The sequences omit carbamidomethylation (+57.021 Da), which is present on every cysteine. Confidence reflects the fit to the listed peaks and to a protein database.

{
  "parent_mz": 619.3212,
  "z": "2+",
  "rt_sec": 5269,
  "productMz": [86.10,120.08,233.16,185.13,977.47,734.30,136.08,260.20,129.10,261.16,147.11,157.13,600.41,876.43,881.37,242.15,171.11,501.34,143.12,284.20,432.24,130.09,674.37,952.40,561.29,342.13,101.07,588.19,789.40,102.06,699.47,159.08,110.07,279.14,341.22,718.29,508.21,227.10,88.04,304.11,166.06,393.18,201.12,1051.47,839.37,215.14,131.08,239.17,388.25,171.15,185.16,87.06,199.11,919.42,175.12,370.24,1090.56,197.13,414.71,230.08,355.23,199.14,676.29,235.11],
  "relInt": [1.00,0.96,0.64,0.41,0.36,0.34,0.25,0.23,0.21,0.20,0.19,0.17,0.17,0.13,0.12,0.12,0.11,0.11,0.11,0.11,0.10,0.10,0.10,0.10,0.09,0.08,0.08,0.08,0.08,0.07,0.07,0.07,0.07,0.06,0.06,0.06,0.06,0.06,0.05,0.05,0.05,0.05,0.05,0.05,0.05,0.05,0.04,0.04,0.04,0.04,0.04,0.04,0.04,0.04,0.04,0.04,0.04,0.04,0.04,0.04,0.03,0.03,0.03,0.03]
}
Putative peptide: FLTSDIEGDIK
Posterior probability: 99%
Other contenders: none
Matched intensity: 56%; Bond coverage: 9 of 10; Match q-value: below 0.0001; Measured neutral mass: 1236.628 Da; Residues the ladder does not order: G8-D9
Annotated peaks:
  86.10 immonium L/I
  88.04 immonium D
  102.06 immonium E
  120.08 immonium F
  129.10 y_1-H2O+
  130.09 y_1-NH3+
  147.11 y_1+
  197.13 internal LT-H2O
  215.14 internal LT
  233.16 a_2+
  260.20 y_2+
  261.16 b_2+
  304.11 internal TSD
  432.24 y_4+
  561.29 y_5+
  674.37 y_6+
  789.40 y_7+
  876.43 y_8+
  977.47 y_9+
  1090.56 y_10+
Apparently also in the isolation window: IAVAFPEDMDK (2+), giving b_2+ 185.13, b_3+ 284.20, b_4+ 355.23, y_3+ 393.18, y_4+ 508.21, y_6+ 734.30, y_7+ 881.37, y_8+ 952.40, y_9+ 1051.47

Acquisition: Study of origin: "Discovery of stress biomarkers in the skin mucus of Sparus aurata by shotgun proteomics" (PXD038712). Sample: Sparus aurata. The sample: material: skin mucus; treatment: hypoxia. Cleaved with trypsin. Measured on Q Exactive.